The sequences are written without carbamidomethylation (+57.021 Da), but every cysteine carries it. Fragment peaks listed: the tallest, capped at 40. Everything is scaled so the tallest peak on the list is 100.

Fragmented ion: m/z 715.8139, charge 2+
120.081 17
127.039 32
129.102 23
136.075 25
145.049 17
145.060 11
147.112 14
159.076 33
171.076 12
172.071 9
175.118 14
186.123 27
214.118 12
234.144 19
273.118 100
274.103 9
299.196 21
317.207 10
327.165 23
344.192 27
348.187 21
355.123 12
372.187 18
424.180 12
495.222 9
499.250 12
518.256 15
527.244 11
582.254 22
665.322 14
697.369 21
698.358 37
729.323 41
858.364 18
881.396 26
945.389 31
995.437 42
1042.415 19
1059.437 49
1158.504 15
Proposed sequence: TGNVNSEFSM[Oxidation]NSK, probability 0.99
Calculated mass: 1429.6144 Da
Matched intensity: 69%
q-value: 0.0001
From protein: Myosin light chain kinase 2, skeletal/cardiac muscle (Mylk2, Q8VCR8)
Residues: 293-305
Organism: Mus musculus
Measured neutral mass: 1429.613 Da
Stretches of unproven order: T1-G2
Peak identities:
* 147.112 = y1
* 234.144 = y2
* 348.187 = y3
* 495.222 = y4
* 582.254 = y5
* 729.323 = y6
* 858.364 = y7
* 945.389 = y8
* 1059.437 = y9
* 1158.504 = y10
* 159.076 = b2
* 273.118 = b3
* 372.187 = b4
* 129.102 = y1-H2O
* 518.256 = y5-CH4SO
* 665.322 = y6-CH4SO
* 881.396 = y8-CH4SO
* 995.437 = y9-CH4SO
* 1042.415 = y9-NH3
* 344.192 = a4
* 172.071 = int(GN)
* 186.123 = int(NV-CO)
* 214.118 = int(NV)
* 120.081 = imm. F

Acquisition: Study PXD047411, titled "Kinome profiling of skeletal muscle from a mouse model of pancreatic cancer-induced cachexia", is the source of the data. Species sampled: Mus musculus. Conditions of this sample: strain: C57BL/6J; material: quadriceps muscle; extract: multiplexed kinase inhibitor bead enrichment. Digested with trypsin. Fragmentation by HCD; spectra measured on Q Exactive HF.